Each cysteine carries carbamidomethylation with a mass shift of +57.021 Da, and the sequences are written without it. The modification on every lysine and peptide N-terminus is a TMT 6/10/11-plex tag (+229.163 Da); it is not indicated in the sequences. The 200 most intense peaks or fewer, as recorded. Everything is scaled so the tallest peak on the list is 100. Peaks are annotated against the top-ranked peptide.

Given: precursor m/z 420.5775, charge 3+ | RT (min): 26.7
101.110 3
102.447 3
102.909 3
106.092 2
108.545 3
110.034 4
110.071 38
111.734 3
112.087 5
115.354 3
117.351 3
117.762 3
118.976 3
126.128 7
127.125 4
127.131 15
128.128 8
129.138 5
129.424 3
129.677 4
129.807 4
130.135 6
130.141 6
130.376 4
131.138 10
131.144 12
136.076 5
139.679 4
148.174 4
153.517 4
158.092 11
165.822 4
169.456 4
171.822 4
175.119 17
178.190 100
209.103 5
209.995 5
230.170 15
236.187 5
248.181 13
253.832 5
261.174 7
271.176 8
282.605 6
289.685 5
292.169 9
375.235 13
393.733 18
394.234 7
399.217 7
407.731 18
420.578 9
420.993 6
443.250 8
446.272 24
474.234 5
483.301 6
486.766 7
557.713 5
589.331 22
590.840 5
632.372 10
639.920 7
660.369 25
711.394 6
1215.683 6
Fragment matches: 175.119 is y1 +R, 375.235 is y3 +SL, 446.272 is y4 +A, 292.169 is y5^2 +H, 711.394 is y7 +GA, 407.731 is b5^2, 443.250 is b6^2 +A, 486.766 is b7^2 +S, 158.092 is y1-NH3, 271.176 is y2-NH3, 589.331 is b3-NH3, 660.369 is b4-NH3, 399.217 is b5-NH3^2, 420.578 is prec^3, 209.103 is internal-AH, 110.071 is Imm-H, 112.087 is Imm-R-NH3, 136.076 is Imm-Y, 230.170 is whole tag, 126.128 is reporter, 127.125 is reporter, 127.131 is reporter, 128.128 is reporter, 129.138 is reporter, 130.135 is reporter, 130.141 is reporter, 131.138 is reporter, 131.144 is reporter
Peptide: RYGAHASLR
Match probability: 0.99
Other possibilities: none
Monoisotopic mass: 1258.7097 Da
Precursor mass error: +0.7 ppm
Cleavages seen: 6 of 8
Organism: Homo sapiens

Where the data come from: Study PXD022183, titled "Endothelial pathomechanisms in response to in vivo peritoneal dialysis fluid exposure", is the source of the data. Sampled organism(s): Homo sapiens. Digest: trypsin. Setup: Q Exactive, HCD.